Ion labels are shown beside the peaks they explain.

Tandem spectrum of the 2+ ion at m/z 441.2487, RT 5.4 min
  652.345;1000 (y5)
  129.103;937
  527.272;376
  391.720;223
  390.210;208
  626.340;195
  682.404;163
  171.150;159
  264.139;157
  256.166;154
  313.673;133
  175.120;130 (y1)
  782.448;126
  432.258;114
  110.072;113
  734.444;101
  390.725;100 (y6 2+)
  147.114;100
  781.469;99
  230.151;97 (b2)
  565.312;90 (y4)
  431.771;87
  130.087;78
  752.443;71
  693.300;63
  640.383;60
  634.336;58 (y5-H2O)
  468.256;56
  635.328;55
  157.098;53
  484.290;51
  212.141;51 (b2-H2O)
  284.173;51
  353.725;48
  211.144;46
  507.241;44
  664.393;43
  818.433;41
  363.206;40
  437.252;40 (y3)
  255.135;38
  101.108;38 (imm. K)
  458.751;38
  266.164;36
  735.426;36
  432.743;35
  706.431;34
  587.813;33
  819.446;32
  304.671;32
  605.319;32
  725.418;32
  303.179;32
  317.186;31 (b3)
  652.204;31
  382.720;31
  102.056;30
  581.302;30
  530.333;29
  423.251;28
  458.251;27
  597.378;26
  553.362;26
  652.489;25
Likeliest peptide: TKSQYVR 0.98
Mods: none | Calculated monoisotopic mass: 880.4767 Da | Error: +7.0 ppm | Intensity explained: 25% | Cleavages seen: 5 of 6 | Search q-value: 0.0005 | Taxon: Acididesulfobacillus acetoxydans | Precursor neutral mass: 880.483 Da | Order not fixed by the main ion series: Y5-V6

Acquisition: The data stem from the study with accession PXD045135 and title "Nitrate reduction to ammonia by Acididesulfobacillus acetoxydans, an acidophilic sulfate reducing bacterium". Taxonomy: Acididesulfobacillus acetoxydans. Experimental condition: strain: DSM 29876; material: cells; medium: anoxic basal medium with glycerol and yeast extract; time: mid-exponential phase; treatment: sulfate as electron acceptor (20 mM sulfate). The digestion used trypsin. Acquisition details: instrument Orbitrap Exploris 480, fragmentation HCD.